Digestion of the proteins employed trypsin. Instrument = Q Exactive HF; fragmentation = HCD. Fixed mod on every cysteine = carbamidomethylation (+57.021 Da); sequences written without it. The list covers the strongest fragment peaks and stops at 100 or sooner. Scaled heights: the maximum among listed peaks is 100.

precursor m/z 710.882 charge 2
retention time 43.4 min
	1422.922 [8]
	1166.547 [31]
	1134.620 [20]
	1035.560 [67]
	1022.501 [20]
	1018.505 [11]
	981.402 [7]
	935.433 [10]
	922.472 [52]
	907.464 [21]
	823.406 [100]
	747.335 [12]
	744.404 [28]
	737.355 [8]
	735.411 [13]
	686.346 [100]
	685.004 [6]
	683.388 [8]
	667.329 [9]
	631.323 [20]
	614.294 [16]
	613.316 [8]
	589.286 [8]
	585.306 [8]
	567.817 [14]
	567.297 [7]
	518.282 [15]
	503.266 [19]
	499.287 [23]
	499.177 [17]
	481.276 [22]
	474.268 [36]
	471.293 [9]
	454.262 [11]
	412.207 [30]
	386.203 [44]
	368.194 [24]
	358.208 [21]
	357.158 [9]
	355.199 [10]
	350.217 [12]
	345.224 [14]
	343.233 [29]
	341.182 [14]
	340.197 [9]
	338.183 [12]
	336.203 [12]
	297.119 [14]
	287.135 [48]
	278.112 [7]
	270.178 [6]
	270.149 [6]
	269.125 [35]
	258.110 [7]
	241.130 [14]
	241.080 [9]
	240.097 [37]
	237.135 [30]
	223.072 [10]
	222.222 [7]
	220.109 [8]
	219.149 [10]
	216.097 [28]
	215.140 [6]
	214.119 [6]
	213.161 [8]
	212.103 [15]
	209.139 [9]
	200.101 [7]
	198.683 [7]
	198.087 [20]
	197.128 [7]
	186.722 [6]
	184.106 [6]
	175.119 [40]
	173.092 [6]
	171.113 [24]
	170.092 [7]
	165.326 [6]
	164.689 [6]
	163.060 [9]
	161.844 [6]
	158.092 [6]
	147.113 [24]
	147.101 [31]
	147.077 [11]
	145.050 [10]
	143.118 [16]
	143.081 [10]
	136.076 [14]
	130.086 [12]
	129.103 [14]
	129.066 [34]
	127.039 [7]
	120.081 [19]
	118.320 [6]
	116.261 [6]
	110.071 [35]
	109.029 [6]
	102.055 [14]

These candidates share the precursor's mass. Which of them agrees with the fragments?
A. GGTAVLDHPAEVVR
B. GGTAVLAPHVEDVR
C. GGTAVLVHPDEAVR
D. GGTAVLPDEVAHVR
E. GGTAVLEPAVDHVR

C, which is GGTAVLVHPDEAVR. b and y ions with a match: 10 for A, 10 for B, 16 for C, 10 for D and 10 for E.

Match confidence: 0.99
Peaks accounted for: E immonium at 102.055; H immonium at 110.071; internal-AV-CO at 143.118; y(1)-NH3+ at 158.092; internal-AV at 171.113; internal-TA at 173.092; y(1)+ at 175.119; b(3)-H2O+ at 198.087; internal-VH-CO at 209.139; internal-VL at 213.161; b(3)+ at 216.097; internal-VH at 237.135; b(4)-H2O+ at 269.125; b(4)+ at 287.135; y(3)+ at 345.224; internal-LVH at 350.217; a(5)+ at 358.208; b(5)-H2O+ at 368.194; b(5)+ at 386.203; y(7)++ at 412.207; a(6)+ at 471.293; y(4)+ at 474.268; b(6)-H2O+ at 481.276; b(6)+ at 499.287; y(9)++ at 518.282; y(10)++ at 567.817; y(6)+ at 686.346; b(8)+ at 735.411; y(7)+ at 823.406; y(8)+ at 922.472; y(9)+ at 1035.560; y(10)+ at 1134.620